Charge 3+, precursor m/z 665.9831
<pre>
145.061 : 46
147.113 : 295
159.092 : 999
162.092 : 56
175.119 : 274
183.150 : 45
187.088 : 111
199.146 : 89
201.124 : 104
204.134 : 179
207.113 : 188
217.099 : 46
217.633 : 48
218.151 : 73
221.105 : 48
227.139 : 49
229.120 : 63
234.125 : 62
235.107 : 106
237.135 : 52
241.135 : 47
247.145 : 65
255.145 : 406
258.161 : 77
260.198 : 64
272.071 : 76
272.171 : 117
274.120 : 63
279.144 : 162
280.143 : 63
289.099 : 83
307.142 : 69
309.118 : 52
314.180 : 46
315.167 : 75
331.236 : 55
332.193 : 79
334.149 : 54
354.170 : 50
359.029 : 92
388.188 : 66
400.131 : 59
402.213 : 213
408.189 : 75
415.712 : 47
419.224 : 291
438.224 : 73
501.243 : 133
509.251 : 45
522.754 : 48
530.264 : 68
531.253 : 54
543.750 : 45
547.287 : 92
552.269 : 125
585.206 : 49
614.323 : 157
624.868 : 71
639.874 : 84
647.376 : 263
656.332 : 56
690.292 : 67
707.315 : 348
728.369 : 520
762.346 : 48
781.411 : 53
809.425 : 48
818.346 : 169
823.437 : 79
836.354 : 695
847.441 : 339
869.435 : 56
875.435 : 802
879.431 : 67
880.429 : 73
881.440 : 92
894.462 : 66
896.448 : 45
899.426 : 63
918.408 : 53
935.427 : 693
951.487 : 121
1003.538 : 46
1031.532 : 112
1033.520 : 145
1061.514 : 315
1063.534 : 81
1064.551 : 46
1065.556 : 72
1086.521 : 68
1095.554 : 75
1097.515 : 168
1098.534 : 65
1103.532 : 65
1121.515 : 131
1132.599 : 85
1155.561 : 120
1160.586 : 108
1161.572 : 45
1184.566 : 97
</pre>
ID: SRQEINFWVEC[Carbamidomethyl]QSQGK, 0.99
Calculated monoisotopic mass: 1994.9269 Da | Precursor mass error: +0.3 ppm | Explained intensity: 55% | Cleavages seen: 12 of 15 | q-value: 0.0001 | Species: Homo sapiens | Residues whose order the peaks leave open: S1-E4
Fragment matches: 147.113 = y1 | 159.092 = imm. W | 201.124 = int. VE-CO | 204.134 = y2 | 229.120 = int. VE | 289.099 = int. C[Carbamidomethyl]Q | 314.180 = y3-H2O | 315.167 = y3-NH3 | 332.193 = y3 | 419.224 = y4 | 438.224 = b7^2 | 501.243 = b4 | 522.754 = b8-NH3^2 | 530.264 = y5-NH3 | 531.253 = b8^2 | 547.287 = y5 | 614.323 = b5 | 690.292 = y6-NH3 | 707.315 = y6 | 728.369 = b6 | 818.346 = y7-H2O | 836.354 = y7 | 847.441 = a7 | 875.435 = b7 | 918.408 = y8-NH3 | 935.427 = y8 | 1033.520 = a8 | 1061.514 = b8 | 1121.515 = y9 | 1160.586 = b9

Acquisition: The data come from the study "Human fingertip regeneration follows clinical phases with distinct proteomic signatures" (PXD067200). Biological source: Homo sapiens. Conditions of this sample: material: wound fluid; clinical group: fingertip amputation wound; treatment: silicone finger cap. Protein digestion was performed with trypsin. The peptides were measured on Q Exactive HF.